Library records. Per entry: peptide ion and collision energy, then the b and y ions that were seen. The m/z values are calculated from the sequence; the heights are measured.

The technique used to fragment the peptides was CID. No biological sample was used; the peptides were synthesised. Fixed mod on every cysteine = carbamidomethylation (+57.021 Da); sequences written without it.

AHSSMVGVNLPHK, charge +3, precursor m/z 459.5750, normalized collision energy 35
147.11: 37 (y1)
191.12: 3 (y3(2+))
192.09: 60 (b4(2+))
209.10: 280 (b2)
247.66: 33 (y4(2+))
257.61: 9 (b5(2+))
284.17: 46 (y2)
296.14: 83 (b3)
304.68: 90 (y5(2+))
307.14: 29 (b6(2+))
335.65: 47 (b7(2+))
354.21: 102 (y6(2+))
381.22: 386 (y3)
382.72: 265 (y7(2+))
383.17: 138 (b4)
385.19: 89 (b8(2+))
432.26: 149 (y8(2+))
442.21: 200 (b9(2+))
494.31: 145 (y4)
497.78: 87 (y9(2+))
498.75: 78 (b10(2+))
514.21: 192 (b5)
541.29: 142 (y10(2+))
584.81: 999 (y11(2+))
608.35: 631 (y5)
613.28: 152 (b6)
615.81: 218 (b12(2+))
653.34: 65 (y12(2+))
670.30: 365 (b7)
707.42: 76 (y6)
764.44: 351 (y7)
769.37: 83 (b8)
863.51: 45 (y8)
883.41: 56 (b9)
994.55: 8 (y9)
996.49: 9 (b10)
1093.55: 1 (b11)

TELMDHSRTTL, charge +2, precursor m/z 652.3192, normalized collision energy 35
231.10: 217 (b2)
233.15: 27 (y2)
289.17: 16 (y5(2+))
334.20: 33 (y3)
344.18: 262 (b3)
357.70: 59 (y6(2+))
415.21: 64 (y7(2+))
475.22: 19 (b4)
480.73: 135 (y8(2+))
485.72: 148 (b8(2+))
490.30: 181 (y4)
536.25: 185 (b9(2+))
537.27: 877 (y9(2+))
577.33: 769 (y5)
586.77: 999 (b10(2+))
590.25: 129 (b5)
601.80: 96 (y10(2+))
714.39: 417 (y6)
727.31: 95 (b6)
814.34: 64 (b7)
829.42: 537 (y7)
960.46: 280 (y8)
970.44: 69 (b8)
1071.49: 25 (b9)
1073.54: 151 (y9)
1172.54: 13 (b10)

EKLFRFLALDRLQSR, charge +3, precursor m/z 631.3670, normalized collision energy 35
186.12: 2 (b3(2+))
252.15: 15 (y4(2+))
258.14: 26 (b2)
262.15: 51 (y2)
330.20: 999 (y5(2+))
371.23: 67 (b3)
387.71: 54 (y6(2+))
390.21: 88 (y3)
411.24: 9 (b6(2+))
479.78: 39 (y8(2+))
503.29: 334 (y4)
503.30: 334 (b8(2+))
518.30: 40 (b4)
536.32: 155 (y9(2+))
609.85: 303 (y10(2+))
617.35: 71 (b10(2+))
659.39: 70 (y5)
674.40: 83 (b5)
695.40: 171 (b11(2+))
751.95: 45 (b12(2+))
761.44: 63 (y12(2+))
774.42: 27 (y6)
815.98: 55 (b13(2+))
817.98: 49 (y13(2+))
821.47: 37 (b6)
859.49: 275 (b14(2+))
887.51: 5 (y7)
934.55: 27 (b7)
958.54: 9 (y8)
1005.59: 42 (b8)
1071.63: 3 (y9)
1118.67: 24 (b9)
1218.70: 10 (y10)
1233.70: 279 (b10)
1389.80: 1 (b11)

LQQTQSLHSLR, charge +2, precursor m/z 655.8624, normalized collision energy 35
242.15: 278 (b2)
288.20: 122 (y2)
313.19: 11 (y5(2+))
356.71: 14 (y6(2+))
370.21: 148 (b3)
375.24: 611 (y3)
468.75: 17 (b8(2+))
471.26: 111 (b4)
471.26: 111 (y8(2+))
512.26: 863 (b9(2+))
512.29: 863 (y4)
535.29: 332 (y9(2+))
599.31: 749 (b5)
599.32: 749 (y10(2+))
625.38: 334 (y5)
686.35: 42 (b6)
712.41: 787 (y6)
799.43: 79 (b7)
840.47: 527 (y7)
936.49: 417 (b8)
941.52: 841 (y8)
1023.52: 101 (b9)
1069.57: 999 (y9)
1136.61: 146 (b10)
1197.63: 11 (y10)